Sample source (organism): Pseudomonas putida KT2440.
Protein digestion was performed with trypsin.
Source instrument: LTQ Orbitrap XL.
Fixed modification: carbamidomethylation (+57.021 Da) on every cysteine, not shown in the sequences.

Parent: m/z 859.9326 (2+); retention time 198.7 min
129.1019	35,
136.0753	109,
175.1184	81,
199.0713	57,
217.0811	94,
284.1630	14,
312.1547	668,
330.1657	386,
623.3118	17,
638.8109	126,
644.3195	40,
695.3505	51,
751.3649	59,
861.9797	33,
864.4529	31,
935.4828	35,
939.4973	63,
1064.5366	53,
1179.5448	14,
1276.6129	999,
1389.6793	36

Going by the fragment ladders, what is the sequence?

Precursor m/z = 859.9326, charge = 2+, neutral mass = 1717.851 Da.

y ladder, read from the C-terminal end, beginning with water plus a proton (19.018):
y1 175.1184: +156.1006 = R
y? 623.3118: +448.1934 = an open gap
y? 751.3649: +128.0531 = Q
y? 864.4529: +113.0880 = L/I
y? 935.4828: +71.0299 = A
y? 1064.5366: +129.0538 = E
y? 1179.5448: +115.0082 = D
y? 1276.6129: +97.0681 = P
y? 1389.6793: +113.0664 = L/I
Gap from the last y ion to MH+: 329.18 = an open gap

Starting from a proton (1.007), the b series reads from the N-terminus:
b2 217.0811: +216.0738 = a gap (could be D + T, or E + S, in either order)
b3 330.1657: +113.0846 = L/I

Together the steps give <gap 216.0738>LLPDEALQ<gap 448.1934>R, with each open stretch written as its mass. L is written for L/I.

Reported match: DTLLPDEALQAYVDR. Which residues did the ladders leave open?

- DT: calculated 216.075, observed 216.0738
- AYVD: calculated 448.196, observed 448.1934
Whole peptide: calculated 1717.852 Da, measured 1717.851.

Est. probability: 99%
Ions assigned: 136.0753 imm(Y); 175.1184 y1; 199.0713 b2-H2O; 217.0811 b2; 312.1547 b3-H2O; 330.1657 b3; 623.3118 y5; 638.8109 y11++; 695.3505 y12++; 751.3649 y6; 864.4529 y7; 935.4828 y8; 1064.5366 y9; 1179.5448 y10; 1276.6129 y11; 1389.6793 y12